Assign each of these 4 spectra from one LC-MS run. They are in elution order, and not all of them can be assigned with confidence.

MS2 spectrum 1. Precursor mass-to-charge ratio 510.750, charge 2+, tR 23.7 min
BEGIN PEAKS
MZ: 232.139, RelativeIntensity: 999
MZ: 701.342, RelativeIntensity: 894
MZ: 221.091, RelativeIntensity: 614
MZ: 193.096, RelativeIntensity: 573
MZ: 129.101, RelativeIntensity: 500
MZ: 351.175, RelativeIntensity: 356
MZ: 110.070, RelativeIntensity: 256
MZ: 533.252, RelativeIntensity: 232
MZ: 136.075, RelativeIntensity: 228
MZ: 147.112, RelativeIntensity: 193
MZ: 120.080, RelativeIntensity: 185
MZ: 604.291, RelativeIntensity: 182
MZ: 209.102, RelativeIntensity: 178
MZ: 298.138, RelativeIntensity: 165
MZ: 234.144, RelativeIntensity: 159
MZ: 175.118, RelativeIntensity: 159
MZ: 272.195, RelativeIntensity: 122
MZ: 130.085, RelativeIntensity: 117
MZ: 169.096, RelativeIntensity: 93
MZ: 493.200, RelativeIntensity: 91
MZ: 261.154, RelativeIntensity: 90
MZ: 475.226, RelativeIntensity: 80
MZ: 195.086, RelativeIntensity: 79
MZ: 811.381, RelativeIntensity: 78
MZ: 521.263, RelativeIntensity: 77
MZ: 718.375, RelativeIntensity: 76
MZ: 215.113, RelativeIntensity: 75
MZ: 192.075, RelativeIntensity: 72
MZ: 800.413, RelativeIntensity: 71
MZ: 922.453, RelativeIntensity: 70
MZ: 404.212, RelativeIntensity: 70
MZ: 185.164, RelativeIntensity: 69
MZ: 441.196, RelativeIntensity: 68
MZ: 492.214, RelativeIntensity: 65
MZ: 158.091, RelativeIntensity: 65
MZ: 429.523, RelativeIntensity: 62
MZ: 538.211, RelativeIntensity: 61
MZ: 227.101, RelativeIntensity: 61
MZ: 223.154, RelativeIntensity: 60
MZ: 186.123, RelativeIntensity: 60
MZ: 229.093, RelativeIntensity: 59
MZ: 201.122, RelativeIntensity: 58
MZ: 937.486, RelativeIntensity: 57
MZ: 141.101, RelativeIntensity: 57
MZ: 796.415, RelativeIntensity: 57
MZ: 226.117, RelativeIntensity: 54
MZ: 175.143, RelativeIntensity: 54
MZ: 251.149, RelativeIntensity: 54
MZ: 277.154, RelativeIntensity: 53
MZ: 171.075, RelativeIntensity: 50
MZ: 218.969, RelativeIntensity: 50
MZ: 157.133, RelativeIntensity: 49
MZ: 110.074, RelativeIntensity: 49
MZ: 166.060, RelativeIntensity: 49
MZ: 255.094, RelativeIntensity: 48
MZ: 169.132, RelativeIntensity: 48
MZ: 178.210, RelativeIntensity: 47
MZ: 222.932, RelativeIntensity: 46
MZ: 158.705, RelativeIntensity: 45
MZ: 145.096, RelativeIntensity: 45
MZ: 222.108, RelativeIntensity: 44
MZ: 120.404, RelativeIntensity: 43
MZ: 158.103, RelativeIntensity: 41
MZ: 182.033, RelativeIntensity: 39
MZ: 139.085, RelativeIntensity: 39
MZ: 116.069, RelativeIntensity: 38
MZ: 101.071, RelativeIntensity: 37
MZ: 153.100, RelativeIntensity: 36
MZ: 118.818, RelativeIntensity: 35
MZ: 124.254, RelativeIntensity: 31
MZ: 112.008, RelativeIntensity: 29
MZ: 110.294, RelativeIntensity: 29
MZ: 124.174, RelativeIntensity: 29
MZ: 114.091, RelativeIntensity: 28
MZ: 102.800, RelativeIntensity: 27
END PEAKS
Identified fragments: y1 +K = 147.112; y2 +N = 261.154; y3 +E[Methyl] = 404.212; y4 +E = 533.252; y5 +A = 604.291; y6 +P = 701.342; y6^2+ = 351.175; y7 +V = 800.413; b2 +GY = 221.091; y1-18 = 129.101; y1-17 = 130.085; a2 = 193.096; internal PAE = 298.138; internal PAEE[Methyl] = 441.196; Y immonium = 136.075
Sequences that fit:
  GYVPAEE[Methyl]NK | 0.85

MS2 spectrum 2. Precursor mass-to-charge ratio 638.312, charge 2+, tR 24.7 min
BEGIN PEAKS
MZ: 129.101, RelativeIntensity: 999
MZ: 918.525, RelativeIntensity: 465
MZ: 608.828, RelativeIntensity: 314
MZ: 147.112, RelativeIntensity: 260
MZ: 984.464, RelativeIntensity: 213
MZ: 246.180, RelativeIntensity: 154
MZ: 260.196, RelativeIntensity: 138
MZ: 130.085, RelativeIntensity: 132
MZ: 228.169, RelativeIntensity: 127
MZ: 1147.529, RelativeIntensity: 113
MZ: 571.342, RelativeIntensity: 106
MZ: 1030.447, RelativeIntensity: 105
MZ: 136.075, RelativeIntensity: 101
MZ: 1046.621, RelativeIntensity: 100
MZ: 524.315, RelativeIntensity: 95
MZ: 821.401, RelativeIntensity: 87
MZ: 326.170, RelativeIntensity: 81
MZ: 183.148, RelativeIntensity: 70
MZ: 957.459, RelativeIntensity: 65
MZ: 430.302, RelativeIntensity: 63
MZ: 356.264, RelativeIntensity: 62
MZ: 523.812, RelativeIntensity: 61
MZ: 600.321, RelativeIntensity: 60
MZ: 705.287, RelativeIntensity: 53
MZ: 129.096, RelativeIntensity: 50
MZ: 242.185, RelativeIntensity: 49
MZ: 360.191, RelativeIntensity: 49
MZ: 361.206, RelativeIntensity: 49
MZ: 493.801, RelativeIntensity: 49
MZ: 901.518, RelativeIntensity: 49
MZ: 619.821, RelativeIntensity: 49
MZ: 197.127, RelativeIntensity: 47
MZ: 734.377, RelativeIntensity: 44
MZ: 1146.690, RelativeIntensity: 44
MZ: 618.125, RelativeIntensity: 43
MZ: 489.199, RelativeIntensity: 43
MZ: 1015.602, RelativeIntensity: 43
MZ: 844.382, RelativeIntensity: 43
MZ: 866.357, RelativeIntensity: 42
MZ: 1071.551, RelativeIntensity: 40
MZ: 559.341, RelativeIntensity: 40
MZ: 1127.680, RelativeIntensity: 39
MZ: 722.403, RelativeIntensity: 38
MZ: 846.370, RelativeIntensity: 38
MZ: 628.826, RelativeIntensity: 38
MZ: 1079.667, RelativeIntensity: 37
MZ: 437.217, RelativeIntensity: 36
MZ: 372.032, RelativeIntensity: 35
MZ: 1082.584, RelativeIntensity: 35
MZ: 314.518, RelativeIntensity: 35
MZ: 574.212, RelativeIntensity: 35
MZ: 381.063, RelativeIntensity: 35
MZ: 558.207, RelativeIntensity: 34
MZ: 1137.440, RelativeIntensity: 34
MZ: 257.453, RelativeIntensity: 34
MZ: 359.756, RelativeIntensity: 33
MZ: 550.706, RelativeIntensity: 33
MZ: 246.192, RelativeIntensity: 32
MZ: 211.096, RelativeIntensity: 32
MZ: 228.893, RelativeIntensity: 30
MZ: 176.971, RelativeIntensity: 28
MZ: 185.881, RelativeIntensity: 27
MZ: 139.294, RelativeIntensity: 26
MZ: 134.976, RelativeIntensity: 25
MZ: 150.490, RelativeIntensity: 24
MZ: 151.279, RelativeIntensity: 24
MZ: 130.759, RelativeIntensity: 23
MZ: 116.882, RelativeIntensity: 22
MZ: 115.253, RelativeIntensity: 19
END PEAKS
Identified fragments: y1 +K = 147.112; y2 +V = 246.180; y3 +D = 361.206; y5 +PI = 571.342; y6 +M[Dioxidation] = 734.377; y7 +S = 821.401; y8 +Y = 984.464; y9 +Y = 1147.529; b5 = 705.287; b8 +PID = 1030.447; y1-18 = 129.101; y1-17 = 130.085; y2-18 = 228.169; b3-18 = 437.217; internal PID = 326.170; internal M[Dioxidation]PID = 489.199; Y immonium = 136.075
Sequences that fit:
  KYYSM[Dioxidation]PIDVK | 0.90

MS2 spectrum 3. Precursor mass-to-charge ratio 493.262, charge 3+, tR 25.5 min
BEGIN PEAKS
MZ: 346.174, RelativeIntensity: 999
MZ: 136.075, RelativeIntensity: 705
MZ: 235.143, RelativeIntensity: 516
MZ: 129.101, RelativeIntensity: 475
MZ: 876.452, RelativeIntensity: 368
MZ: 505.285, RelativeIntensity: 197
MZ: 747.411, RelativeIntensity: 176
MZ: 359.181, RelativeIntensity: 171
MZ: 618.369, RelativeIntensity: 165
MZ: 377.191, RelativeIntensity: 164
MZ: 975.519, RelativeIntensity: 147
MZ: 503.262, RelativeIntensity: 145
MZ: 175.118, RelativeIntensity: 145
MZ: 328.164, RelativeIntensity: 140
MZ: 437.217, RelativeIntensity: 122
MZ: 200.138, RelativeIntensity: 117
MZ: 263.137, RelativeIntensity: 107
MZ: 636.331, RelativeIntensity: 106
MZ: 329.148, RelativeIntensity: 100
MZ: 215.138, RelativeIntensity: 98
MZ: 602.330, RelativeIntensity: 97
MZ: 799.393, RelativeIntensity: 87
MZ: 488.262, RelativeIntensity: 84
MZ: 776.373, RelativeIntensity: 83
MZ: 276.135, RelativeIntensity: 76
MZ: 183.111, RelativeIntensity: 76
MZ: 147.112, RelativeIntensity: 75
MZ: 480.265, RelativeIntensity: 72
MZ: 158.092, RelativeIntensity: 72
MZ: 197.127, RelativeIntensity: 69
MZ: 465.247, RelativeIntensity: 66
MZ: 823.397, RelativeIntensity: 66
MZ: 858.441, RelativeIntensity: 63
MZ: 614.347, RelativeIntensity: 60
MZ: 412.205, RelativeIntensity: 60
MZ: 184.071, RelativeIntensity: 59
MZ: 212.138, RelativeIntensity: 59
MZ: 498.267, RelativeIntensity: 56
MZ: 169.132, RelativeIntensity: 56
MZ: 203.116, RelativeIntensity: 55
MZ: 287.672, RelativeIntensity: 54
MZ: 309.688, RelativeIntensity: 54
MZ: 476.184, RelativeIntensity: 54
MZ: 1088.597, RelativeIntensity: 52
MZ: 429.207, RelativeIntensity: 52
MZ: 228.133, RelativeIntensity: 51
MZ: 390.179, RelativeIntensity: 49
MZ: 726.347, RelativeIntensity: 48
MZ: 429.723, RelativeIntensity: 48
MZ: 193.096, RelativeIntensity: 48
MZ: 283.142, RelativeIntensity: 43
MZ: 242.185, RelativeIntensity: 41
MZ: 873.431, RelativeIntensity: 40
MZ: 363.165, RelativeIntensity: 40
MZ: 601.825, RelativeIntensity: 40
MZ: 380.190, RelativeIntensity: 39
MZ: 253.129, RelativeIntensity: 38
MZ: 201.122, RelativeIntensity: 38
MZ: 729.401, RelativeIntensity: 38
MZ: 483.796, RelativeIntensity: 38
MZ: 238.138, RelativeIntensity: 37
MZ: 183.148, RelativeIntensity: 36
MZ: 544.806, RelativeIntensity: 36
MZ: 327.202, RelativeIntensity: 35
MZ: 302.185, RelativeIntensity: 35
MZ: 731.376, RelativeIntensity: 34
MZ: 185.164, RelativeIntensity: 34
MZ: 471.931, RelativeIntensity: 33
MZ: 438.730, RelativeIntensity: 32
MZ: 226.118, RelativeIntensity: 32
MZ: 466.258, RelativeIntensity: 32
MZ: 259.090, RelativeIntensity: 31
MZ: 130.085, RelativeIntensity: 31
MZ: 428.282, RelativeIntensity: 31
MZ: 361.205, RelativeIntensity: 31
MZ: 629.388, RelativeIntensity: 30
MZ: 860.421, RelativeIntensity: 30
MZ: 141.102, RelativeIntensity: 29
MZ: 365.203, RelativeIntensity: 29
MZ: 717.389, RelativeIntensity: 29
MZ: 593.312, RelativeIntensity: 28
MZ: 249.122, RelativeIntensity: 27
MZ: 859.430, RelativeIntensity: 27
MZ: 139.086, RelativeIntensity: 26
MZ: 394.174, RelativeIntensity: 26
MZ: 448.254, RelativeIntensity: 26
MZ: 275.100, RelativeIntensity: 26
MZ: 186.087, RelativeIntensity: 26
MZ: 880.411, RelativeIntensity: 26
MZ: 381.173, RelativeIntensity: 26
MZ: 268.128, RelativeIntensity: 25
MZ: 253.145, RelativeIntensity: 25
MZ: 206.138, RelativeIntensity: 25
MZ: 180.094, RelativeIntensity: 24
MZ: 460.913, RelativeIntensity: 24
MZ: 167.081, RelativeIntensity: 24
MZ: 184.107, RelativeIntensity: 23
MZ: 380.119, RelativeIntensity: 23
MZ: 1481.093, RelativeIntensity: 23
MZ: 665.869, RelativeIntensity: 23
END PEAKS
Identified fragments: y1 +R = 175.118; y2 +W[Oxidation] = 377.191; y3 +K = 505.285; y3^2+ = 253.145; y4 +L = 618.369; y4^2+ = 309.688; y5 +E = 747.411; y6 +E = 876.452; y6^2+ = 438.730; y7 +V = 975.519; y7^2+ = 488.262; y8 +L = 1088.597; y8^2+ = 544.806; y9^2+ +N = 601.825; y10^2+ +K = 665.869; b2 +M[Oxidation]K = 276.135; b3 +N = 390.179; b4 +L = 503.262; b5 +V = 602.330; b6 +E = 731.376; b7 +E = 860.421; y1-17 = 158.092; y2-18 = 359.181; y5-18 = 729.401; y5-18^2+ = 365.203; y6-18 = 858.441; y6-17 = 859.430; y6-18^2+ = 429.723; y9-17^2+ = 593.312; b2-64 = 212.138; prec-64^3+ = 471.931; internal NLV = 327.202
Sequences that fit:
  M[Oxidation]KNLVEELKW[Oxidation]R | 0.75

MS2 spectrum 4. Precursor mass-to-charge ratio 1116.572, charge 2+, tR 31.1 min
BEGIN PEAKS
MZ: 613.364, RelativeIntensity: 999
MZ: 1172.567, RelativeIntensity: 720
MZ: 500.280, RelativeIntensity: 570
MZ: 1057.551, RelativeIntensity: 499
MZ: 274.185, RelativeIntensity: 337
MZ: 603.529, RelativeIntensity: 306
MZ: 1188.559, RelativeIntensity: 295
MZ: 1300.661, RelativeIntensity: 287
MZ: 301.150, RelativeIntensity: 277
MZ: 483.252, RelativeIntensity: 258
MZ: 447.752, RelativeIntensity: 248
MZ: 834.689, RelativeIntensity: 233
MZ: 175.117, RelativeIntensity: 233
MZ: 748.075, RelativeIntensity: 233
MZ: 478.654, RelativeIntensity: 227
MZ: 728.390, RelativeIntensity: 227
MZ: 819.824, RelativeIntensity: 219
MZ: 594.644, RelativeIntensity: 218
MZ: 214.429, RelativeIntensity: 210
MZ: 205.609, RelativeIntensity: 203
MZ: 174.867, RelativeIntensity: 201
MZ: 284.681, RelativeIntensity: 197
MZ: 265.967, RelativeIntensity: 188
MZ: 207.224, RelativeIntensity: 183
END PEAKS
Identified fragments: y1 +R = 175.117; y2 +V = 274.185; y4 +PE = 500.280; y5 +I = 613.364; y6 +D = 728.390; y9 +SEI = 1057.551; y10 +N[Deamidated] = 1172.567; y11 +K = 1300.661; b3 +AQT = 301.150; y4-17 = 483.252
Sequences that fit:
  AQTFLENKKN[Deamidated]SEIDIPEVR | 0.90

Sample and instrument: organism=Flavobacterium johnsoniae UW101. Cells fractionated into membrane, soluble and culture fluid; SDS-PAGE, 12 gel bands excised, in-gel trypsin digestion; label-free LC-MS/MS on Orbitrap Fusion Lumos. Sample conditions: strain: UW101; material: soluble fraction; extract: SDS-PAGE gel bands, trypsin digest. Proteolysis: trypsin. These spectra were measured on Orbitrap Fusion Lumos.